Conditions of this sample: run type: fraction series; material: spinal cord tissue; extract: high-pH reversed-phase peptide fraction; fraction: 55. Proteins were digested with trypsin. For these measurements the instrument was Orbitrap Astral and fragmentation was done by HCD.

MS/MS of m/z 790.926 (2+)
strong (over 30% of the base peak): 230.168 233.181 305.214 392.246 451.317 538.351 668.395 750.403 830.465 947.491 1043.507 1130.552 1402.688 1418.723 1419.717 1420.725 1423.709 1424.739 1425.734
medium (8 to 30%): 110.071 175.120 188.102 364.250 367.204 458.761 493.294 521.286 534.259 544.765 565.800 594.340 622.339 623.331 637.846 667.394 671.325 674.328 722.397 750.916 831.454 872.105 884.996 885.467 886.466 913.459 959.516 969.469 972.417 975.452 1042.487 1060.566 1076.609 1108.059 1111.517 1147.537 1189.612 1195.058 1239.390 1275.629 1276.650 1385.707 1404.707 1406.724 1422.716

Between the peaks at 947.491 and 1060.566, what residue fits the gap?
A residue mass of 113.084, that of leucine or isoleucine (L/I), matches the observed gap of 113.075.

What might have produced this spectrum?
#1 (tmtpro)-SELDFM(ox)SK(tmtpro) (confidence 95%)

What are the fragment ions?
ion	m/z
cleaved tag	305.214
a1	364.250
b1	392.246
y1	451.317
a2	493.294
b2	521.286
y2	538.351
y5	947.491
b6	1043.507
y6	1060.566
b7	1130.552
y7	1189.612